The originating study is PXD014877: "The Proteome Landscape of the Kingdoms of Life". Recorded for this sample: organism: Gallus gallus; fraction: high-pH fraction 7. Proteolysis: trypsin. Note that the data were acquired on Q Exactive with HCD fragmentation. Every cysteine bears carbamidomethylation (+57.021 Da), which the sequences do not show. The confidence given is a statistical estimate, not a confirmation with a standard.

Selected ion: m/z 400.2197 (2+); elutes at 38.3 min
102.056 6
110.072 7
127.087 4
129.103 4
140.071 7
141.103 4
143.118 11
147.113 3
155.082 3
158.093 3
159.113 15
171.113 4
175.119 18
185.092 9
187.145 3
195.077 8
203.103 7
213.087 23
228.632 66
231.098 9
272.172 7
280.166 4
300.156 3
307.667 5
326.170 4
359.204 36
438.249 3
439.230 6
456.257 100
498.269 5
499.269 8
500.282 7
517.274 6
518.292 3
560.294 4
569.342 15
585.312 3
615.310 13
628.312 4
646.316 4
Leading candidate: ETLPPSR
Assignment confidence: 98%
PTMs: none; Monoisotopic mass: 798.4236 Da; Error: +1.6 ppm; Share of listed intensity explained: 67%; Backbone bonds with an ion: 4 of 6; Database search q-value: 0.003; Source protein: Staphylococcal nuclease domain-containing protein 1 (Q90XD9); Position in protein: 574-580; Protein's organism: Gallus gallus
Peaks accounted for:
102.056  a1
158.093  y1-NH3
175.119  y1
185.092  int(PS)
203.103  a2
213.087  b2-H2O
228.632  y4(2+)
231.098  b2
326.170  b3-H2O
359.204  y3
438.249  y4-H2O
439.230  y4-NH3
456.257  y4
569.342  y5